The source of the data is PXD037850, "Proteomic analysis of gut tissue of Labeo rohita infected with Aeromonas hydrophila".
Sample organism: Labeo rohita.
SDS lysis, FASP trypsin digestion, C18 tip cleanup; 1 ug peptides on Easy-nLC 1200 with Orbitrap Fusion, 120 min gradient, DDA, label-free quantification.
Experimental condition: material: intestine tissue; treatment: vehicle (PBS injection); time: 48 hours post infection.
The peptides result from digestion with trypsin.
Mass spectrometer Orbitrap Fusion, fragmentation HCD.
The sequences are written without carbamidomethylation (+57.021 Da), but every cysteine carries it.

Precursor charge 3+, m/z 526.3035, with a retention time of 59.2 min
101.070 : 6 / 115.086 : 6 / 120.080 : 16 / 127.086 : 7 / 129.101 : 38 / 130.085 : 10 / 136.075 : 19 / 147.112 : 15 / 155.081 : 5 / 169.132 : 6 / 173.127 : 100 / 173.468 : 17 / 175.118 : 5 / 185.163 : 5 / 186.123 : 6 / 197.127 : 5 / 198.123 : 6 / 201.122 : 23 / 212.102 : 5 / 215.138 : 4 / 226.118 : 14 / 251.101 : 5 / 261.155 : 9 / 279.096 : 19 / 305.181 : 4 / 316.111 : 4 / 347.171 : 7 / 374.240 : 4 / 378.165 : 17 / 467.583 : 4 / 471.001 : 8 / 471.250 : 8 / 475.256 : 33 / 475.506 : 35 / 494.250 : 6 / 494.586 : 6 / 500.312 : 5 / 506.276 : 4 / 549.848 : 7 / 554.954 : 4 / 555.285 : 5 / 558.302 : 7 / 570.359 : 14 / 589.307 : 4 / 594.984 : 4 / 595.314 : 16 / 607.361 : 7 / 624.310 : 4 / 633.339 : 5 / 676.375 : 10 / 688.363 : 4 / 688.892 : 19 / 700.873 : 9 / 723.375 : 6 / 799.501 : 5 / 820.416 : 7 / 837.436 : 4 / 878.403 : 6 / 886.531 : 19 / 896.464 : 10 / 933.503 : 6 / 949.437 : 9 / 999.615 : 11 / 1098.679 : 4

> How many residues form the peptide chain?
Length: 14 residues.

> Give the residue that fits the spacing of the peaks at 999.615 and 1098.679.
Between the peaks lies a gap of 99.064, matching valine (V), for which the residue mass is 99.068.

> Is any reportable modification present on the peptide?
No.

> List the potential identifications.
1. TVYDVLSTKPVLNK (prob. 99%)

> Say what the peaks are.
mz,ion
147.11,y1
261.16,y2
374.24,y3
570.36,y5
799.50,y7
886.53,y8
999.62,y9
500.31,y9++
1098.68,y10
549.85,y10++
607.36,y11++
688.89,y12++
201.12,b2
129.10,y1-H2O
130.09,y1-NH3
173.13,a2
378.17,internal VYD
136.08,Imm-Y

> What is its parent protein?
Acid ceramidase (ROHU_017584, A0A498NFT1), residues 339 to 352.

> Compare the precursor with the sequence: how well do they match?
The calculated m/z is 526.3030, so the error is +0.9 ppm.